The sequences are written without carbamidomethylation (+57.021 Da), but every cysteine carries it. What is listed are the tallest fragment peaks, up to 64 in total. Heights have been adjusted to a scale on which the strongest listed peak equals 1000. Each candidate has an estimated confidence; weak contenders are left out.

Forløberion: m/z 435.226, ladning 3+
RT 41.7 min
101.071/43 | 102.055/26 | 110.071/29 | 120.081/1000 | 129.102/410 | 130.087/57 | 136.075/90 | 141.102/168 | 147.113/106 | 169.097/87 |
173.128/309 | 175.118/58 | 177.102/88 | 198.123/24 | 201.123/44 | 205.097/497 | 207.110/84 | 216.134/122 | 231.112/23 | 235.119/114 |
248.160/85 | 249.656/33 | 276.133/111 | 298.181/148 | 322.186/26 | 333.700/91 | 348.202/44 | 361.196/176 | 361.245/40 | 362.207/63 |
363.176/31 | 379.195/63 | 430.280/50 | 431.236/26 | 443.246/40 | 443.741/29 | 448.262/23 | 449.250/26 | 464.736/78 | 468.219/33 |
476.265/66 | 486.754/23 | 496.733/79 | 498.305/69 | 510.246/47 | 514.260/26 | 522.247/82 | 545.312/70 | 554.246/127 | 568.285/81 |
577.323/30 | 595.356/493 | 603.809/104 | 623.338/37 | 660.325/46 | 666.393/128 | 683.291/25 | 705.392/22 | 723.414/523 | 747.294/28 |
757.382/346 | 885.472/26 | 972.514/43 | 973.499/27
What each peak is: y1 +R 175.118; y4 +AAL 430.280; y5 +D 545.312; y6 +D 660.325; y7 +P 757.382; y7 2+ 379.195; y8 +K 885.472; y8 2+ 443.246; y9 +S 972.514; y9 2+ 486.754; y10 2+ +Y 568.285; y11 2+ +A 603.809; b2 +PA 169.097; a2 141.102; immonium Y 136.075
Peptide call: PAYSKPDDAALR (0.99)
Formula: C57H90N16O19; Calculated mass: 1302.6568 Da; Matched intensity: 18%; Backbone bonds with an ion: 9 of 11; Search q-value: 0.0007; Protein's organism: Bacteroides intestinalis; Peptide ends: one end was not made by the enzyme

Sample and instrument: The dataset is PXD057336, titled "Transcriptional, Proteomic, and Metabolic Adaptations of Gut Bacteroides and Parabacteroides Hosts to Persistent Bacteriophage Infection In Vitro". enzyme=trypsin. The fragmentation method was HCD, and the measurements were made on Orbitrap Exploris 480.